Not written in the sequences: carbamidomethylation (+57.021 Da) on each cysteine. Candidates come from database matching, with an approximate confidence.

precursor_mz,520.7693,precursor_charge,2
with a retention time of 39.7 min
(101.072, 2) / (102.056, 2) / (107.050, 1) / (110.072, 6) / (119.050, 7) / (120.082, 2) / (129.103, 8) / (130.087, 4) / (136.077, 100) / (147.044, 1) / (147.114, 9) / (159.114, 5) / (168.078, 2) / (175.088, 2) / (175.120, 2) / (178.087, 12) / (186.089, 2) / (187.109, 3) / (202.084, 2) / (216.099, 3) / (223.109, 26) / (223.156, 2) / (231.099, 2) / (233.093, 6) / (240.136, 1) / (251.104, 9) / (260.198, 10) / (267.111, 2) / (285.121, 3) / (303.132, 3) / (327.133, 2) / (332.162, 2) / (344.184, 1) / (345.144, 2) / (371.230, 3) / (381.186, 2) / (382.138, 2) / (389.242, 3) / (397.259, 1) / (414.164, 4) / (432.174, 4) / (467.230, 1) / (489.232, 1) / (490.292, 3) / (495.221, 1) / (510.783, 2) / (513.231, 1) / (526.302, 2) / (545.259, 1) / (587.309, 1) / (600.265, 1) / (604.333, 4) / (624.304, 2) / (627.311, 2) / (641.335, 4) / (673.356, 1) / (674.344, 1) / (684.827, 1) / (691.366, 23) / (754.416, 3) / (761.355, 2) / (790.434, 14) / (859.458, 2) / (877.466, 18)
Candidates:
* YSVSNTELK | 0.99
Elemental formula: C45H73N11O17
Monoisotopic mass: 1039.5186 Da
Precursor error: +5.2 ppm
Bonds covered: 8 of 8
Protein: Complex 1 LYR protein domain-containing protein (CAALFM_C100700WA, Q5ABD5)
Protein positions: 13-21
Neutral mass: 1039.524 Da
Annotated peaks: 147.114 -> y1; 260.198 -> y2; 389.242 -> y3; 490.292 -> y4; 604.333 -> y5; 691.366 -> y6; 790.434 -> y7; 877.466 -> y8; 251.104 -> b2; 129.103 -> y1-H2O; 130.087 -> y1-NH3; 371.230 -> y3-H2O; 587.309 -> y5-NH3; 673.356 -> y6-H2O; 674.344 -> y6-NH3; 859.458 -> y8-H2O; 233.093 -> b2-H2O; 332.162 -> b3-H2O; 223.109 -> a2; 159.114 -> internal-SV-CO; 187.109 -> internal-SV; 202.084 -> internal-SN; 216.099 -> internal-NT; 231.099 -> internal-TE; 285.121 -> internal-SNT-H2O; 303.132 -> internal-SNT; 327.133 -> internal-NTE-H2O; 344.184 -> internal-TEL; 345.144 -> internal-NTE; 432.174 -> internal-SNTE; 102.056 -> imm. E; 136.077 -> imm. Y

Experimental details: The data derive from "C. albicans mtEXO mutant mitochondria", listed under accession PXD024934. The sample is from Candida albicans. Protease used: trypsin. Fragmentation by HCD; spectra measured on LTQ Orbitrap Elite.